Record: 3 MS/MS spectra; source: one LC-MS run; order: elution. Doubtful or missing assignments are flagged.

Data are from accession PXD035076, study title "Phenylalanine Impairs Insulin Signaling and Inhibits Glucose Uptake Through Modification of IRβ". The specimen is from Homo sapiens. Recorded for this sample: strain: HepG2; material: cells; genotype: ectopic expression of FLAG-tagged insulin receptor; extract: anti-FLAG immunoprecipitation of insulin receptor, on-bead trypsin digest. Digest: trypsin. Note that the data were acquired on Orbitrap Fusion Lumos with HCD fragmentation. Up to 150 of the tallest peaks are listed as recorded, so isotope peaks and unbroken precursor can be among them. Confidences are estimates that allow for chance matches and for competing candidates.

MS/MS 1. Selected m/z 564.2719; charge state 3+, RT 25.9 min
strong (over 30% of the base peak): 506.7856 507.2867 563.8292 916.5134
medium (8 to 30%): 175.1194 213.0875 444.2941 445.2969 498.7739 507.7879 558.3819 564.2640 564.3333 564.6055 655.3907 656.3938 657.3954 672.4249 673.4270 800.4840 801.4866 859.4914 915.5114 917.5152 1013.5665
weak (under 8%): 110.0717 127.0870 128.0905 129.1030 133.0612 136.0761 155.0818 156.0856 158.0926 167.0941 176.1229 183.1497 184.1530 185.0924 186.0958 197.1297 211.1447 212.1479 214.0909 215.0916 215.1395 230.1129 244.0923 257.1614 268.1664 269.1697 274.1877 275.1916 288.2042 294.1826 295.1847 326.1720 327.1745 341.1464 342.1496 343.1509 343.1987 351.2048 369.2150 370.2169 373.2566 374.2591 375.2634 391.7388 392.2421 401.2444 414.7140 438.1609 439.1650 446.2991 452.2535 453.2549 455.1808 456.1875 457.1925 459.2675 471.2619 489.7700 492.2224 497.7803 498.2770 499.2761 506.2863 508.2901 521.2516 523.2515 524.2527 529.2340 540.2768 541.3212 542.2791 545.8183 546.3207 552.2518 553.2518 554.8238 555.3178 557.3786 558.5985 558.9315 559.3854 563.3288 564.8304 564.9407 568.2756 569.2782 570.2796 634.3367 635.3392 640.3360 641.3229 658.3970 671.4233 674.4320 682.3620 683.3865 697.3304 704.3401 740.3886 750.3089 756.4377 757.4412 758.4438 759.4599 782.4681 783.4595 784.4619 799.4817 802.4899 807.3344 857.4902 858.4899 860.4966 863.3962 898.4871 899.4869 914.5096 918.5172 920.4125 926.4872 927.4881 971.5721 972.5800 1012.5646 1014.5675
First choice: RYGDEELH[Carbamidomethyl]LC[Carbamidomethyl]VSR - 40%
Neutral mass: 1689.794 Da
Peaks accounted for:
ion	m/z
imm(H)	110.0717
imm(Y)	136.0761
y1-17	158.0926
y1	175.1194
y1 13C	176.1229
y6^2	414.7140
b4	492.2224
y4	521.2516
b8^2	529.2340
prec-17^3	558.5985
prec-17^3 13C	558.9315
y5	634.3367
y5 13C	635.3392
b6	750.3089
b7	863.3962

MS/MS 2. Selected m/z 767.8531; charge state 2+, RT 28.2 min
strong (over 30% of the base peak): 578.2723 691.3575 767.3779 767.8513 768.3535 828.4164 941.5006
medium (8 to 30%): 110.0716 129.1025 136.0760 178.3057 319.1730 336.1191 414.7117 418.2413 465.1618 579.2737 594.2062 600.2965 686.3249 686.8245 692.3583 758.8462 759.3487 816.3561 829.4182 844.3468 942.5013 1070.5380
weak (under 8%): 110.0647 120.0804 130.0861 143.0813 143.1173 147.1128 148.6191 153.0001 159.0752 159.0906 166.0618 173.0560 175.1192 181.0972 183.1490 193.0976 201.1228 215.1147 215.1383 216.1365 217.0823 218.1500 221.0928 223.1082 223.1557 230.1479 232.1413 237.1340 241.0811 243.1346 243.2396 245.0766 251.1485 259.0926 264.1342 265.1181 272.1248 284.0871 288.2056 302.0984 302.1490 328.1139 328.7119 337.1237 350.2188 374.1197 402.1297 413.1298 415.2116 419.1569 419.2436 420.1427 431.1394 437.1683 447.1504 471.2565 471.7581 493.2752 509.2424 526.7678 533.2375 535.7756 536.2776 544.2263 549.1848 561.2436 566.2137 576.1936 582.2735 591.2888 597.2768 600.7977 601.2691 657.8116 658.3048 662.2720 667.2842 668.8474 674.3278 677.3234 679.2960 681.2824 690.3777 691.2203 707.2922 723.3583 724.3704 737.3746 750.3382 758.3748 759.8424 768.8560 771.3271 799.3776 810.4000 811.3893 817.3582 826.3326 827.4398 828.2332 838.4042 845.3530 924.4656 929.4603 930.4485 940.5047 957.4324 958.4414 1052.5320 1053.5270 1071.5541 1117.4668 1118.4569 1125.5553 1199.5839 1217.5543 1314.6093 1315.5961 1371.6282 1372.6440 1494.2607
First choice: no confident match
Neutral mass: 1533.692 Da

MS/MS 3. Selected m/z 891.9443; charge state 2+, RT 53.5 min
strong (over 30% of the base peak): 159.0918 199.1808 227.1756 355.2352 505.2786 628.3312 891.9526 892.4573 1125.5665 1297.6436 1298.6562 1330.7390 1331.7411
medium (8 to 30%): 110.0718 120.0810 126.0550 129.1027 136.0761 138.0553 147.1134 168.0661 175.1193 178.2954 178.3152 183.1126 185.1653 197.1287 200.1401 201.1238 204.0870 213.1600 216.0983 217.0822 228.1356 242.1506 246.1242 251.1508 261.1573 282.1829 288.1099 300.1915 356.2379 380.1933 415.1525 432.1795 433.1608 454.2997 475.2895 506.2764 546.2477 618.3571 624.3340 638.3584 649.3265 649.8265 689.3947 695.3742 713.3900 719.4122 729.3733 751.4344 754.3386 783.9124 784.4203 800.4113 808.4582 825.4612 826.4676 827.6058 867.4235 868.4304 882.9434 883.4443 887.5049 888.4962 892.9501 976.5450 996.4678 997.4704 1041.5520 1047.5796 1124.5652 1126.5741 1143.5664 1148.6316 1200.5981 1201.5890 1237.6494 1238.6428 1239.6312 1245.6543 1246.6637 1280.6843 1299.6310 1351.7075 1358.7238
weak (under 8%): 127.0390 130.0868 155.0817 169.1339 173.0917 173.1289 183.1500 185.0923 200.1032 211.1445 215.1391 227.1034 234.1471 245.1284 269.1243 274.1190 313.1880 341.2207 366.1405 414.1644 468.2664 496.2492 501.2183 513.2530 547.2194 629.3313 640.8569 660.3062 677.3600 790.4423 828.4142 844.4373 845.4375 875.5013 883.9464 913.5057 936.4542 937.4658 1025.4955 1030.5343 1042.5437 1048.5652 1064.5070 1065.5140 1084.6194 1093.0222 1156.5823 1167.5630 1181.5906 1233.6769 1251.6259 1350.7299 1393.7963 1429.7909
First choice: TDSQ[Deamidated]ILKELEESSFR - 65%
Neutral mass: 1781.874 Da
Peaks accounted for:
ion	m/z
imm(F)	120.0810
y1	175.1193
b2	217.0822
b4-18	415.1525
b4	433.1608
y4	496.2492
b5	546.2477
y6	754.3386
y13^2	783.9124
y13^2 13C	784.4203
y7	867.4235
y7 13C	868.4304
prec-18^2	882.9434
prec-18^2 13C	883.4443
prec-18^2 13C2	883.9464
y8	996.4678
y8 13C	997.4704
y9	1124.5652
y9 13C	1125.5665
y9 13C2	1126.5741
y10	1237.6494
y10 13C	1238.6428
y11	1350.7299